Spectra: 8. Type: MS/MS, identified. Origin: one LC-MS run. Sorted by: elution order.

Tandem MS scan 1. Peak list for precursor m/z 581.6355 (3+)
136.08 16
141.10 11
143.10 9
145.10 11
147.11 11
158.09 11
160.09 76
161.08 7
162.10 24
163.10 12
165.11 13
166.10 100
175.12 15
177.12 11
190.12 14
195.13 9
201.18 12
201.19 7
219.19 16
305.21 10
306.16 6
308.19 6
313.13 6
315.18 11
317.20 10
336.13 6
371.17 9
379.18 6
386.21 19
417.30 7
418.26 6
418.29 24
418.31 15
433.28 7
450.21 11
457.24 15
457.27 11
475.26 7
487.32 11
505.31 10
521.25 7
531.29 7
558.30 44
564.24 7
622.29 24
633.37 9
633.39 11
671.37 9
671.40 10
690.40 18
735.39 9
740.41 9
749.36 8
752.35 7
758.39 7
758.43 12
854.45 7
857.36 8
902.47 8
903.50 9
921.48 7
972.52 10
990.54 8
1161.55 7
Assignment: [iTRAQ8plex]-LSQGSGSSITAAGM[Oxidation]R
Confidence: 99%
Ions assigned:
136.08 16 none
141.10 11 none
143.10 9 none
145.10 11 none
147.11 11 none
158.09 11 y1-NH3
160.09 76 none
161.08 7 none
162.10 24 none
163.10 12 none
165.11 13 none
166.10 100 none
175.12 15 y1
177.12 11 none
190.12 14 none
195.13 9 none
201.18 12 none
201.19 7 none
219.19 16 none
305.21 10 none
306.16 6 none
308.19 6 none
313.13 6 none
315.18 11 y3-CH4SO
317.20 10 none
336.13 6 none
371.17 9 none
379.18 6 y3
386.21 19 y4-CH4SO
417.30 7 none
418.26 6 none
418.29 24 none
418.31 15 none
433.28 7 none
450.21 11 y4
457.24 15 none
457.27 11 none
475.26 7 none
487.32 11 b2-H2O
505.31 10 none
521.25 7 y5
531.29 7 none
558.30 44 y6-CH4SO
564.24 7 none
622.29 24 y6
633.37 9 none
633.39 11 b3
671.37 9 none
671.40 10 none
690.40 18 b4
735.39 9 y7
740.41 9 none
749.36 8 none
752.35 7 none
758.39 7 none
758.43 12 none
854.45 7 none
857.36 8 none
902.47 8 y10-CH4SO
903.50 9 none
921.48 7 b7
972.52 10 none
990.54 8 none
1161.55 7 none

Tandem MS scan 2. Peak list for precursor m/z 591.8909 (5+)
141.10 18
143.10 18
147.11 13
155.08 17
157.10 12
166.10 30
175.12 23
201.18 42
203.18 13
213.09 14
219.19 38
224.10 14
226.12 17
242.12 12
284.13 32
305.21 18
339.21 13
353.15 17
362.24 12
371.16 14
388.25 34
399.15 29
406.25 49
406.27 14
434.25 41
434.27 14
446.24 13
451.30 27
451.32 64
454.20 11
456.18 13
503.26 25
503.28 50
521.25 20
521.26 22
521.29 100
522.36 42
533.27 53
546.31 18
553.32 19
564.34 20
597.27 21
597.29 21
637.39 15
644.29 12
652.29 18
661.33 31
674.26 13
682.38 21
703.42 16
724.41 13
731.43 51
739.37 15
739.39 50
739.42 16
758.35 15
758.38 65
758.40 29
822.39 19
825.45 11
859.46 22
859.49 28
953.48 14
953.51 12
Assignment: [iTRAQ8plex]-ESPLQTPADDGSEEPGSETSDAK[iTRAQ8plex]
Confidence: 90%
Ions assigned:
141.10 18 none
143.10 18 none
147.11 13 none
155.08 17 none
157.10 12 none
166.10 30 none
175.12 23 none
201.18 42 none
203.18 13 none
213.09 14 none
219.19 38 none
224.10 14 none
226.12 17 none
242.12 12 none
284.13 32 none
305.21 18 tag ion
339.21 13 none
353.15 17 none
362.24 12 none
371.16 14 int EPGS
388.25 34 none
399.15 29 int PADD
406.25 49 a1
406.27 14 none
434.25 41 b1
434.27 14 none
446.24 13 none
451.30 27 none
451.32 64 y1
454.20 11 none
456.18 13 none
503.26 25 none
503.28 50 b2-H2O
521.25 20 none
521.26 22 none
521.29 100 b2
522.36 42 y2
533.27 53 none
546.31 18 none
553.32 19 none
564.34 20 none
597.27 21 none
597.29 21 none
637.39 15 y3
644.29 12 none
652.29 18 none
661.33 31 none
674.26 13 none
682.38 21 none
703.42 16 none
724.41 13 y4
731.43 51 b4
739.37 15 none
739.39 50 none
739.42 16 none
758.35 15 none
758.38 65 none
758.40 29 none
822.39 19 none
825.45 11 y5
859.46 22 none
859.49 28 b5
953.48 14 none
953.51 12 none

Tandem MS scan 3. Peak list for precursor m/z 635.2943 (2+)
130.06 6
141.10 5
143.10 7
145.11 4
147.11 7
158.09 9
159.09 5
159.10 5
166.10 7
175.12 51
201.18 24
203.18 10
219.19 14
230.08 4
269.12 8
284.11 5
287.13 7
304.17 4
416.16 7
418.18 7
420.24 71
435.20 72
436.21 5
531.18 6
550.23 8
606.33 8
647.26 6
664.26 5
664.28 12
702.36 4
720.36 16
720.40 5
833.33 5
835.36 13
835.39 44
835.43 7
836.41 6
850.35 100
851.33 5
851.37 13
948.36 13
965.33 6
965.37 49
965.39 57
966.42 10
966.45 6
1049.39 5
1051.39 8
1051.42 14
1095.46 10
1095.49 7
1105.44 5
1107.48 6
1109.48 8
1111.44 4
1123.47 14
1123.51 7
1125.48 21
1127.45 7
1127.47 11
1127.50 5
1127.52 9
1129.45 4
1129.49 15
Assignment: [iTRAQ8plex]-DWNDMER
Confidence: 99%
Ions assigned:
130.06 6 none
141.10 5 none
143.10 7 none
145.11 4 none
147.11 7 none
158.09 9 y1-NH3
159.09 5 immonium W
159.10 5 none
166.10 7 none
175.12 51 y1
201.18 24 none
203.18 10 none
219.19 14 none
230.08 4 int ND
269.12 8 none
284.11 5 none
287.13 7 y2-NH3
304.17 4 y2
416.16 7 none
418.18 7 y3-NH3
420.24 71 b1
435.20 72 y3
436.21 5 none
531.18 6 none
550.23 8 y4
606.33 8 b2
647.26 6 y5-NH3
664.26 5 none
664.28 12 y5
702.36 4 b3-H2O
720.36 16 b3
720.40 5 none
833.33 5 y6-NH3
835.36 13 none
835.39 44 b4
835.43 7 none
836.41 6 none
850.35 100 y6
851.33 5 none
851.37 13 none
948.36 13 none
965.33 6 none
965.37 49 none
965.39 57 none
966.42 10 b5
966.45 6 none
1049.39 5 none
1051.39 8 none
1051.42 14 none
1095.46 10 b6
1095.49 7 none
1105.44 5 none
1107.48 6 none
1109.48 8 none
1111.44 4 none
1123.47 14 none
1123.51 7 none
1125.48 21 none
1127.45 7 none
1127.47 11 none
1127.50 5 none
1127.52 9 none
1129.45 4 none
1129.49 15 none

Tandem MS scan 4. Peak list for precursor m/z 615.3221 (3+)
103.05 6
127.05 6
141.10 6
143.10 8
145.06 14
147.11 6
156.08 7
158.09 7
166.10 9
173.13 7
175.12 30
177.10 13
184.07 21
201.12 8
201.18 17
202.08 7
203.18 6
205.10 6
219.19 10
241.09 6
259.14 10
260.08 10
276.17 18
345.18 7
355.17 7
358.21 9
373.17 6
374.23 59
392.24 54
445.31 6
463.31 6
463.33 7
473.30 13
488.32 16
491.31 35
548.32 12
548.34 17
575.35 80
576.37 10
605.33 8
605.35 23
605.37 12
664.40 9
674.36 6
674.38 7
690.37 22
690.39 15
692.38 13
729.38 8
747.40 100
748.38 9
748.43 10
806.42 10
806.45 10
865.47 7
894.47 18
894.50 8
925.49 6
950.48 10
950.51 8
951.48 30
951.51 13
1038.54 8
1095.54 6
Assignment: [iTRAQ8plex]-SVGGSGGSGFGDSLVTR
Confidence: 99%
Ions assigned:
103.05 6 none
127.05 6 int GS-H2O
141.10 6 none
143.10 8 none
145.06 14 int GS
147.11 6 none
156.08 7 none
158.09 7 y1-NH3
166.10 9 none
173.13 7 int SL-CO
175.12 30 y1
177.10 13 int GF-CO
184.07 21 none
201.12 8 int SL
201.18 17 none
202.08 7 int GGS
203.18 6 none
205.10 6 int GF
219.19 10 none
241.09 6 none
259.14 10 y2-NH3
260.08 10 none
276.17 18 y2
345.18 7 none
355.17 7 none
358.21 9 y3-NH3
373.17 6 int GDSL
374.23 59 none
392.24 54 b1
445.31 6 none
463.31 6 none
463.33 7 a2
473.30 13 b2-H2O
488.32 16 y4
491.31 35 b2
548.32 12 none
548.34 17 b3
575.35 80 y5
576.37 10 none
605.33 8 none
605.35 23 b4
605.37 12 none
664.40 9 none
674.36 6 none
674.38 7 b5-H2O
690.37 22 y6
690.39 15 none
692.38 13 b5
729.38 8 y7-H2O
747.40 100 y7
748.38 9 none
748.43 10 none
806.42 10 b7
806.45 10 none
865.47 7 none
894.47 18 y8
894.50 8 none
925.49 6 none
950.48 10 b9
950.51 8 none
951.48 30 y9
951.51 13 none
1038.54 8 none
1095.54 6 y11

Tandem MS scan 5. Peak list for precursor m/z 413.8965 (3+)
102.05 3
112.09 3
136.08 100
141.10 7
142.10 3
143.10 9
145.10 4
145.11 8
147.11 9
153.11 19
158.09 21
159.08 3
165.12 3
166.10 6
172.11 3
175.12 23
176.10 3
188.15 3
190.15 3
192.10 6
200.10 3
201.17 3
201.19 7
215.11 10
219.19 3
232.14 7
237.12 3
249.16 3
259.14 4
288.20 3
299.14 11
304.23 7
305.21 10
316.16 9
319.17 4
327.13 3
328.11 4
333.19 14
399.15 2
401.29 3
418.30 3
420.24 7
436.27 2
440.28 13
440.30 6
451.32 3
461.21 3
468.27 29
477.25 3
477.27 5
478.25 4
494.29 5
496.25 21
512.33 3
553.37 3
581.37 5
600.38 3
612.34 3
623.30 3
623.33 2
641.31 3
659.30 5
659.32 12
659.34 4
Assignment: [iTRAQ8plex]-YLYYTGR
Confidence: 99%
Ions assigned:
102.05 3 none
112.09 3 immonium R-NH3
136.08 100 immonium Y
141.10 7 none
142.10 3 none
143.10 9 none
145.10 4 none
145.11 8 none
147.11 9 none
153.11 19 none
158.09 21 y1-NH3
159.08 3 int TG
165.12 3 none
166.10 6 none
172.11 3 none
175.12 23 y1
176.10 3 none
188.15 3 none
190.15 3 none
192.10 6 none
200.10 3 none
201.17 3 none
201.19 7 none
215.11 10 y2-NH3
219.19 3 none
232.14 7 y2
237.12 3 none
249.16 3 none
259.14 4 none
288.20 3 none
299.14 11 int YY-CO
304.23 7 none
305.21 10 tag ion
316.16 9 y3-NH3
319.17 4 none
327.13 3 int YY
328.11 4 none
333.19 14 y3
399.15 2 none
401.29 3 none
418.30 3 none
420.24 7 none
436.27 2 none
440.28 13 a1
440.30 6 none
451.32 3 none
461.21 3 none
468.27 29 b1
477.25 3 none
477.27 5 none
478.25 4 y4-H2O
494.29 5 none
496.25 21 y4
512.33 3 none
553.37 3 a2
581.37 5 b2
600.38 3 none
612.34 3 none
623.30 3 none
623.33 2 none
641.31 3 y5-H2O
659.30 5 none
659.32 12 y5
659.34 4 none

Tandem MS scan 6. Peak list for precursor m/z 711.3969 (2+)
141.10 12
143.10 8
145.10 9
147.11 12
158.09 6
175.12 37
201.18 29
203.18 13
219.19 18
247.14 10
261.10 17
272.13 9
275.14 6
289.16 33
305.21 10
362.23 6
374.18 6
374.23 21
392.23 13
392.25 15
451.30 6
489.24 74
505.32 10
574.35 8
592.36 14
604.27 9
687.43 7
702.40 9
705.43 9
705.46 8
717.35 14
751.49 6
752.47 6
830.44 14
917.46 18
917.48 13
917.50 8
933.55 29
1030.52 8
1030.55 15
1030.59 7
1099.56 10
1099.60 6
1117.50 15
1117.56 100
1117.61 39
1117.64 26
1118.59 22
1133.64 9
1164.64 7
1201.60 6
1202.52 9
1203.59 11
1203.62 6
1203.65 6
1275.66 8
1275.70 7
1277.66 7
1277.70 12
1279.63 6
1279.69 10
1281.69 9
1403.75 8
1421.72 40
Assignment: [iTRAQ8plex]-SLSLLDAENR
Confidence: 99%
Ions assigned:
141.10 12 none
143.10 8 none
145.10 9 none
147.11 12 none
158.09 6 y1-NH3
175.12 37 y1
201.18 29 none
203.18 13 none
219.19 18 none
247.14 10 none
261.10 17 none
272.13 9 y2-NH3
275.14 6 none
289.16 33 y2
305.21 10 tag ion
362.23 6 none
374.18 6 none
374.23 21 none
392.23 13 none
392.25 15 b1
451.30 6 none
489.24 74 y4
505.32 10 b2
574.35 8 b3-H2O
592.36 14 b3
604.27 9 y5
687.43 7 b4-H2O
702.40 9 prec-H2O^2+
705.43 9 none
705.46 8 none
717.35 14 y6
751.49 6 none
752.47 6 none
830.44 14 y7
917.46 18 none
917.48 13 y8
917.50 8 none
933.55 29 b6
1030.52 8 none
1030.55 15 y9
1030.59 7 none
1099.56 10 none
1099.60 6 none
1117.50 15 none
1117.56 100 none
1117.61 39 none
1117.64 26 none
1118.59 22 none
1133.64 9 b8
1164.64 7 none
1201.60 6 none
1202.52 9 none
1203.59 11 none
1203.62 6 none
1203.65 6 none
1275.66 8 none
1275.70 7 none
1277.66 7 none
1277.70 12 none
1279.63 6 none
1279.69 10 none
1281.69 9 none
1403.75 8 none
1421.72 40 none

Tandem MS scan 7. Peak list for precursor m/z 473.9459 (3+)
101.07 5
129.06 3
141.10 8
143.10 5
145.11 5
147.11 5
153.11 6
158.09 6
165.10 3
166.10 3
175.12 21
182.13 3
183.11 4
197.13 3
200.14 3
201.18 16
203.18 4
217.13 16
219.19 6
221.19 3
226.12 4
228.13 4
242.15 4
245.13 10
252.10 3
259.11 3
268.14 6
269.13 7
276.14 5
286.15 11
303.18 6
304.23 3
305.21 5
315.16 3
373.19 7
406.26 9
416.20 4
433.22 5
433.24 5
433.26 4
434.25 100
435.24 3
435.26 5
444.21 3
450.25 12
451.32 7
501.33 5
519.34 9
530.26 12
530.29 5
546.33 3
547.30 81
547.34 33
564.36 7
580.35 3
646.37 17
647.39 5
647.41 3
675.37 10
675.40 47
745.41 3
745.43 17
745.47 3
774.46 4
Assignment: [iTRAQ8plex]-EIQVVPFQR
Confidence: 99%
Ions assigned:
101.07 5 immonium Q
129.06 3 none
141.10 8 none
143.10 5 none
145.11 5 none
147.11 5 none
153.11 6 none
158.09 6 y1-NH3
165.10 3 none
166.10 3 none
175.12 21 y1
182.13 3 none
183.11 4 none
197.13 3 int VP
200.14 3 none
201.18 16 none
203.18 4 none
217.13 16 int PF-CO
219.19 6 none
221.19 3 none
226.12 4 none
228.13 4 int QV
242.15 4 int IQ
245.13 10 int PF
252.10 3 none
259.11 3 none
268.14 6 none
269.13 7 none
276.14 5 int FQ
286.15 11 y2-NH3
303.18 6 y2
304.23 3 none
305.21 5 none
315.16 3 none
373.19 7 int PFQ
406.26 9 a1
416.20 4 none
433.22 5 y3-NH3
433.24 5 none
433.26 4 none
434.25 100 b1
435.24 3 none
435.26 5 none
444.21 3 none
450.25 12 y3
451.32 7 none
501.33 5 none
519.34 9 a2
530.26 12 y4-NH3
530.29 5 none
546.33 3 none
547.30 81 y4
547.34 33 b2
564.36 7 none
580.35 3 none
646.37 17 y5
647.39 5 a3
647.41 3 none
675.37 10 none
675.40 47 b3
745.41 3 none
745.43 17 y6
745.47 3 none
774.46 4 b4

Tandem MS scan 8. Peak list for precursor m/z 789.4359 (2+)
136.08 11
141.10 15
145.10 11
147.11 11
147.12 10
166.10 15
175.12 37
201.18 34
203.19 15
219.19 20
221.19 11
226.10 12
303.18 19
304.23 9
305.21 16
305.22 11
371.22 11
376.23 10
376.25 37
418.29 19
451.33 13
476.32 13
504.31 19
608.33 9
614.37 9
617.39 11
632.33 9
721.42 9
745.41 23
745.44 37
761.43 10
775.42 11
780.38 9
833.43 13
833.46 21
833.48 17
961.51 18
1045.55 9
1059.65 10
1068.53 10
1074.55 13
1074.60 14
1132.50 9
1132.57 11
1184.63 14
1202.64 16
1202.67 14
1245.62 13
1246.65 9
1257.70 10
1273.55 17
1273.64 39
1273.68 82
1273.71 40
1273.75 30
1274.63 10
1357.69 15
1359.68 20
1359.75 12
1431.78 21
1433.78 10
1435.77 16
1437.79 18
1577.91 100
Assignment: [iTRAQ8plex]-AQLTDLLSEQR
Confidence: 90%
Ions assigned:
136.08 11 none
141.10 15 none
145.10 11 none
147.11 11 none
147.12 10 none
166.10 15 none
175.12 37 y1
201.18 34 none
203.19 15 none
219.19 20 none
221.19 11 none
226.10 12 none
303.18 19 y2
304.23 9 none
305.21 16 none
305.22 11 none
371.22 11 none
376.23 10 none
376.25 37 b1
418.29 19 none
451.33 13 none
476.32 13 a2
504.31 19 b2
608.33 9 none
614.37 9 none
617.39 11 b3
632.33 9 y5
721.42 9 none
745.41 23 y6
745.44 37 none
761.43 10 none
775.42 11 none
780.38 9 none
833.43 13 none
833.46 21 b5
833.48 17 none
961.51 18 y8
1045.55 9 none
1059.65 10 b7
1068.53 10 none
1074.55 13 none
1074.60 14 none
1132.50 9 none
1132.57 11 none
1184.63 14 y10-H2O
1202.64 16 y10
1202.67 14 none
1245.62 13 none
1246.65 9 none
1257.70 10 b9-H2O
1273.55 17 none
1273.64 39 none
1273.68 82 none
1273.71 40 none
1273.75 30 none
1274.63 10 none
1357.69 15 none
1359.68 20 none
1359.75 12 none
1431.78 21 none
1433.78 10 none
1435.77 16 none
1437.79 18 none
1577.91 100 none

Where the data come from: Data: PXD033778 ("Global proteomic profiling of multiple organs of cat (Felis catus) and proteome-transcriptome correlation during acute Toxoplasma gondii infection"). In terms of species, the sample is from Felis catus. Cats were orally infected with Toxoplasma gondii PRU cysts or given PBS, and six organs were harvested on day 7 post-infection. iTRAQ 8-plex proteomics compared infected and control cats in each organ. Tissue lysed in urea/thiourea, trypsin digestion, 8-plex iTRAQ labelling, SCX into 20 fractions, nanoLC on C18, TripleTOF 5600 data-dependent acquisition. Sample conditions: time: 7 days post-infection. Protease used: trypsin. Acquired on TripleTOF 5600.